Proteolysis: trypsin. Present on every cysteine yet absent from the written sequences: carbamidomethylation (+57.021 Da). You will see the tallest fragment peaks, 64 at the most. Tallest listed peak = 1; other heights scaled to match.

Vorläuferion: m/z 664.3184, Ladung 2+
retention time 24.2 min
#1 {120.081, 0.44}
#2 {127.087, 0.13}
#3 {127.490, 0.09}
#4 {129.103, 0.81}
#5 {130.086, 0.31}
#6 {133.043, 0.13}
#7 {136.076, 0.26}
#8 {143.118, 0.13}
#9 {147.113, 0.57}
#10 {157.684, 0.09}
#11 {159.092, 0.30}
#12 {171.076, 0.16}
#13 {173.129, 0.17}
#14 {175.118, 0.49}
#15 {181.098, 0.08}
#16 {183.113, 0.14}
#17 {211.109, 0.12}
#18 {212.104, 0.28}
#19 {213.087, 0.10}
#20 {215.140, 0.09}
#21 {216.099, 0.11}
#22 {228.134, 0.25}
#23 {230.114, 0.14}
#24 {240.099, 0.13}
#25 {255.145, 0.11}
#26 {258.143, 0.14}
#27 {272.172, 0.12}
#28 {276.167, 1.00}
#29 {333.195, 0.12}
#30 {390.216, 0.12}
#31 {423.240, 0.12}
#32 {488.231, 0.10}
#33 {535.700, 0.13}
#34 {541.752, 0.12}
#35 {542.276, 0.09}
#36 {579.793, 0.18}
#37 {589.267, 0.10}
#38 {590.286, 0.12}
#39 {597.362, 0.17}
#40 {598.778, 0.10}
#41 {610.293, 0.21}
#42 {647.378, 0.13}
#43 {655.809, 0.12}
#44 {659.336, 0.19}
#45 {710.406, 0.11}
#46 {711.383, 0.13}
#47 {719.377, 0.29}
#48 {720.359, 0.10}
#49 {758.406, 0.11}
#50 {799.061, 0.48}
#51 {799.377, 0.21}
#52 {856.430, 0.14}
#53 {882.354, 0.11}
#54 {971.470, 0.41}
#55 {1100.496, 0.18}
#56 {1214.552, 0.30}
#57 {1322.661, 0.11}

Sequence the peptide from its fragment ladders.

Precursor m/z = 664.3184, charge = 2+, neutral mass = 1326.622 Da.

In the y series, reading runs from the C-terminus and begins at water plus a proton (19.018):
y1 147.113: +128.095 = K
y2 333.195: +186.082 = W
y? 719.377: +386.182 = a gap, left open
y? 856.430: +137.053 = H
y? 971.470: +115.040 = tentatively D
y? 1100.496: +129.026 = E
y? 1214.552: +114.056 = N
From the last y ion up to MH+: 113.08 = L/I

b series, read from the N-terminus, starting from a proton (1.007):
b2 228.134: +227.127 = a gap that fits A + R, or L/I + N, or Q + V (order open)
b? 882.354: +654.220 = a gap, left open
Delta mass, final b ion to full peptide (MH+ minus water): 427.26 = a gap, left open

Between the cleavages of b 882.354 and y 719.377, by the precursor mass: 273.09 = a gap that fits S + W (order open)
Between the cleavages of b 882.354 and y 333.195, by the precursor mass: 113.09 = L/I

So far the sequence reads LNE(115.040 Da)H(273.09 Da)LWK, with masses in place of the unread parts. L is written for L/I.

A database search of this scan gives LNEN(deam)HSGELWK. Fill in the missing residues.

N(deam) accounts for the 115.040 gap (calc. 115.027).
SGE accounts for the 273.09 gap (calc. 273.096).
The peptide's calculated mass is 1326.620 Da.

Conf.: 99%
Peak identities: 129.103 (y1-H2O), 130.086 (y1-NH3), 147.113 (y1), 159.092 (imm W), 211.109 (b2-NH3), 228.134 (b2), 333.195 (y2), 541.752 (y9-H2O^2), 598.778 (y10-H2O^2), 655.809 (precursor-NH3^2), 719.377 (y6), 856.430 (y7), 882.354 (b8), 971.470 (y8), 1100.496 (y9), 1214.552 (y10)